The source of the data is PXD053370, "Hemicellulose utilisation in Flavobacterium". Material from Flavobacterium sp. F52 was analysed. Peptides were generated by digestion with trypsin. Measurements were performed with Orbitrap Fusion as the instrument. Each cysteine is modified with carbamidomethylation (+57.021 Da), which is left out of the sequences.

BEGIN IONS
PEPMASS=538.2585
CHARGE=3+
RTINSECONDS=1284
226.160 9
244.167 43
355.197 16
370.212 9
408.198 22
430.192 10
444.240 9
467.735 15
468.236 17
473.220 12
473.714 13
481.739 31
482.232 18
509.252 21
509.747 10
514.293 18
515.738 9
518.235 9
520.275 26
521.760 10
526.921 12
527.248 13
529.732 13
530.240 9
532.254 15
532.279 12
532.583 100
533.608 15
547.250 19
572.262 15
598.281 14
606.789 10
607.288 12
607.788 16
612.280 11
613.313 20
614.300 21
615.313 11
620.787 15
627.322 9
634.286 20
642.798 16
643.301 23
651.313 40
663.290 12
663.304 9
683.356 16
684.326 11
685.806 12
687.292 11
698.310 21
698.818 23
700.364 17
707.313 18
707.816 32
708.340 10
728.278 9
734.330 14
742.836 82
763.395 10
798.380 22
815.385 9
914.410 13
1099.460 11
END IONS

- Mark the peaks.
  * 244.17 = y2 +PK
* 520.28 = y4 +FE
* 651.31 = y5 +M
* 798.38 = y6 +F
* 1099.46 = y9 +GED
* 614.30 = y10²⁺ +K
* 642.80 = y11²⁺ +G
* 707.31 = y12²⁺ +E
* 742.84 = y13²⁺ +A
* 514.29 = b5
* 700.36 = b7 +GE
* 815.39 = b8 +D
* 408.20 = b8²⁺
* 481.74 = b9²⁺ +F
* 547.25 = b10²⁺ +M
* 620.79 = b11²⁺ +F
* 355.20 = y3-H2O
* 634.29 = y5-NH3
* 698.31 = y12-H2O²⁺
* 698.82 = y12-NH3²⁺
* 734.33 = y13-NH3²⁺
* 473.22 = b9-NH3²⁺
* 612.28 = b11-NH3²⁺
* 532.25 = precursor-H2O³⁺
* 532.58 = precursor-NH3³⁺
* 430.19 = int. KGED
* 643.30 = y11²⁺+i

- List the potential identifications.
  KAEGKGEDFMFEPK - 99%

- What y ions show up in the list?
  y2, y4, y5, y6, y9, y10, y11, y12 and y13.